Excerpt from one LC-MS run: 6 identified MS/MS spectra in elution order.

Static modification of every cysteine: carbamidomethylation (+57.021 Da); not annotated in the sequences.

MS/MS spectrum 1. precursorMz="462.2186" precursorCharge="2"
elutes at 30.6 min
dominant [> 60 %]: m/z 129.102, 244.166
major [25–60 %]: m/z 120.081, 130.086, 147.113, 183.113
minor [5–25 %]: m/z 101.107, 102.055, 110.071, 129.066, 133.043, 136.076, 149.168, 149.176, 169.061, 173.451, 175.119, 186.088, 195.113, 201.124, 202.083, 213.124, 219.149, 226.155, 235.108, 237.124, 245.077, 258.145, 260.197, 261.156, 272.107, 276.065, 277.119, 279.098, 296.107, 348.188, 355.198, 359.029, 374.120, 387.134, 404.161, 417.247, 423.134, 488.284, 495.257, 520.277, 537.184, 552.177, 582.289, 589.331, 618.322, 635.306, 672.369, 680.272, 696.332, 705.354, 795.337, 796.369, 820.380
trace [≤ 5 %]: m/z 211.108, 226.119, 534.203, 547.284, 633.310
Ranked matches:
1. KCDFEPK (99%)
Elemental formula: C40H62N10O13S; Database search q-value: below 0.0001
Peak assignments:
a1 101.11
imm(E) 102.06
imm(F) 120.08
y1-H2O 129.10
y1-NH3 130.09
imm(C(cam)) 133.04
y1 147.11
y2-H2O 226.16
y2 244.17
b2-NH3 272.11
y3-H2O 355.20
b3-NH3 387.13
b3 404.16
CDF internal 423.13
y4 520.28
b4-NH3 534.20
CDFE internal 552.18
y5 635.31
b5 680.27
y6 795.34

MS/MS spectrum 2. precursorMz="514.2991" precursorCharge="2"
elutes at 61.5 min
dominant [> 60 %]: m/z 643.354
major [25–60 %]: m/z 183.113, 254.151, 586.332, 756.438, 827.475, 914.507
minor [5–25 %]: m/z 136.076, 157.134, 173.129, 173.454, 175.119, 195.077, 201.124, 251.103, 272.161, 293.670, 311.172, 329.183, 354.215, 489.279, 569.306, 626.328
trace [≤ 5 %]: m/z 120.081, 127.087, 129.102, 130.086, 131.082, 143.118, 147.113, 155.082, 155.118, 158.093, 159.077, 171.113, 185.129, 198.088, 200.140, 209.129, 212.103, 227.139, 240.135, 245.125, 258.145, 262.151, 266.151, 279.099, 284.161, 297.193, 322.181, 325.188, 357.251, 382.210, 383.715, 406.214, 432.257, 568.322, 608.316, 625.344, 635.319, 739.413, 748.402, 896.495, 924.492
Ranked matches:
1. ISALGPGGLSR (99%)
Elemental formula: C44H78N14O14; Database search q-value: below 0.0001
Peak assignments:
GP-CO internal 127.09
SA-CO internal 131.08
LG-CO internal 143.12
GP internal 155.08
AL-CO internal 157.13
y1-NH3 158.09
SA internal 159.08
LG internal 171.11
a2 173.13
y1 175.12
b2-H2O 183.11
AL internal 185.13
b2 201.12
GPG internal 212.10
GLS-H2O internal 240.14
y2-NH3 245.13
b3-H2O 254.15
GLS internal 258.15
y2 262.15
b3 272.16
y6²⁺ 293.67
y7²⁺ 322.18
LGPG internal 325.19
SALG internal 329.18
y4 432.26
y5 489.28
y6-H2O 568.32
y6-NH3 569.31
y6 586.33
y7-H2O 625.34
y7-NH3 626.33
y7 643.35
y8-NH3 739.41
y8 756.44
y9 827.48
y10-H2O 896.50
y10 914.51

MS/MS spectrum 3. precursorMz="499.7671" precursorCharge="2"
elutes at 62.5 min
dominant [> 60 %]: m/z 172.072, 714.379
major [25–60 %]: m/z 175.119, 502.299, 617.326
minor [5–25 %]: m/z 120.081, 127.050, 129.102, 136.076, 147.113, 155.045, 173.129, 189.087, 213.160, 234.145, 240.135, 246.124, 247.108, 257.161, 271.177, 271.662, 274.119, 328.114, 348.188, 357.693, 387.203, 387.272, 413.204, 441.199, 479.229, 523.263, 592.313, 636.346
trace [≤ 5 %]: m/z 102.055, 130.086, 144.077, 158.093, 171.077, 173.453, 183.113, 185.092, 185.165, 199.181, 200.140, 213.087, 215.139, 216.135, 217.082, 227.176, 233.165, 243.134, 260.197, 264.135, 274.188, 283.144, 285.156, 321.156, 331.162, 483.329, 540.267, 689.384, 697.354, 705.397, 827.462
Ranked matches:
1. GNLPDDIVR (99%)
Elemental formula: C42H71N13O15; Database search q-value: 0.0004
Peak assignments:
a2 144.08
b2-NH3 155.05
y1-NH3 158.09
b2 172.07
y1 175.12
PD-CO internal 185.09
IV-CO internal 185.17
PD internal 213.09
IV internal 213.16
a3 257.16
y2 274.19
b3 285.16
PDD internal 328.11
y6²⁺ 357.69
y3 387.27
LPDD internal 441.20
b5-H2O 479.23
y4 502.30
PDDIV internal 540.27
y5 617.33
y6-NH3 697.35
y6 714.38
y7 827.46

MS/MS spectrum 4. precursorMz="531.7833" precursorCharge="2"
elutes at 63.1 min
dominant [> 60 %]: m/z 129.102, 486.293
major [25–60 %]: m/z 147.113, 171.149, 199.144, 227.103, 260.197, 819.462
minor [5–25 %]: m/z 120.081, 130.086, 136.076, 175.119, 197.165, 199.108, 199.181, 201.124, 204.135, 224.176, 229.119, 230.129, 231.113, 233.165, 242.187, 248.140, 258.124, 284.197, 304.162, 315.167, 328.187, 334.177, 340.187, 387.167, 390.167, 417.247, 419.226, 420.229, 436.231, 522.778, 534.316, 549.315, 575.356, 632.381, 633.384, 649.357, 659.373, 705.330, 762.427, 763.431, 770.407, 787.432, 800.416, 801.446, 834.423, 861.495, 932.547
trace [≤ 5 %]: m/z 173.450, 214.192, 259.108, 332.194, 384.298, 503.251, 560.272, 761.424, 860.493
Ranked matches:
1. QFQEIIER (90%)
Elemental formula: C47H75N13O15; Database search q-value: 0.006
Peak assignments:
imm(F) 120.08
y1 175.12
a2 248.14
b2-H2O 258.12
b2-NH3 259.11
y2 304.16
b3-NH3 387.17
y3 417.25
p-H2O²⁺ 522.78
y5 659.37
y6-NH3 770.41
y6 787.43

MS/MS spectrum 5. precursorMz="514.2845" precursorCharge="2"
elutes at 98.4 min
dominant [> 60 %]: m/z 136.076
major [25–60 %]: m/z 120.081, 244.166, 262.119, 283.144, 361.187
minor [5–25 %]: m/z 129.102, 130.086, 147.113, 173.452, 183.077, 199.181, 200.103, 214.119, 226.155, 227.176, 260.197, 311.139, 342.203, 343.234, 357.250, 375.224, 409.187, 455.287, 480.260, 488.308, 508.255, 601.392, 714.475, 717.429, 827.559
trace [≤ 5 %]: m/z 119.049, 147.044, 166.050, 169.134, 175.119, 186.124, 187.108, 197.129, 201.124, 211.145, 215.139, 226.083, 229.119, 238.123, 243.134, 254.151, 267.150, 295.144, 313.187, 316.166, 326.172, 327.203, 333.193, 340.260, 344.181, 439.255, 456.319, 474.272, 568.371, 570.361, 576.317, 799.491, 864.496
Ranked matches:
1. YFFNVLPK (99%)
Elemental formula: C53H74N10O11; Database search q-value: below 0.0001
Peak assignments:
imm(F) 120.08
y1-H2O 129.10
y1-NH3 130.09
imm(Y) 136.08
y1 147.11
NV-CO internal 186.12
LP internal 211.15
NV internal 214.12
y2-H2O 226.16
y2 244.17
FN internal 262.12
FF-CO internal 267.15
a2 283.14
FF internal 295.14
b2 311.14
NVL internal 327.20
y3 357.25
FNV internal 361.19
FFN internal 409.19
y4 456.32
FNVL internal 474.27
FFNV internal 508.26
y5 570.36
y6 717.43
y7 864.50

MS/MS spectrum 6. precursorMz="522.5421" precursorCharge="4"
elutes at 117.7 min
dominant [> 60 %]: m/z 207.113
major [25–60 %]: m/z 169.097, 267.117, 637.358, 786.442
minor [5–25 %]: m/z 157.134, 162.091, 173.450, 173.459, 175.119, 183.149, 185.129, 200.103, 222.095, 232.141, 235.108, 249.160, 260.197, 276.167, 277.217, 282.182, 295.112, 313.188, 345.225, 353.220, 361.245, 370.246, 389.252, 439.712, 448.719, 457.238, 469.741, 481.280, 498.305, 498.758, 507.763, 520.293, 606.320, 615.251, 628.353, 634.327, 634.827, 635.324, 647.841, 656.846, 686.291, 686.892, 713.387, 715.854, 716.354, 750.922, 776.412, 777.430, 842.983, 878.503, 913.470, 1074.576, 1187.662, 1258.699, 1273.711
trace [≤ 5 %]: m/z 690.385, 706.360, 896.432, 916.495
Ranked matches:
1. SFPAIAQVPLRDFFHTIK (99%)
Elemental formula: C100H151N25O24; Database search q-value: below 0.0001
Peak assignments:
a2 207.11
b2 235.11
y2 260.20
PAI internal 282.18
IAQ internal 313.19
PAIA internal 353.22
y3 361.25
y4-NH3 481.28
y4 498.31
y5-NH3 628.35
y10²⁺ 637.36
y11²⁺ 686.89
b13-NH3²⁺ 713.39
y12²⁺ 750.92
PLRDFF internal 776.41
y13-H2O²⁺ 777.43
y13²⁺ 786.44
y14²⁺ 842.98
y15²⁺ 878.50
y10 1273.71

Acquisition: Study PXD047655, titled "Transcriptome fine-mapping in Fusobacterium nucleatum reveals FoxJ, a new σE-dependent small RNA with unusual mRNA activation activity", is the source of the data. The material is from Fusobacterium nucleatum subsp. nucleatum ATCC 23726. The study maps transcript 5' and 3' ends in Fusobacterium nucleatum and characterises FoxJ, a sigma E-dependent small RNA. Proteomics compared cells overexpressing FoxJ from a plasmid with empty-plasmid controls, by analysis of an excised SDS gel band and by label-free total proteome analysis. Experimental condition: strain: ATCC 23726; material: cells; genome: NZ_CP028109.1. Proteins were subjected to digestion with trypsin. Run on Orbitrap Fusion, fragmented with HCD.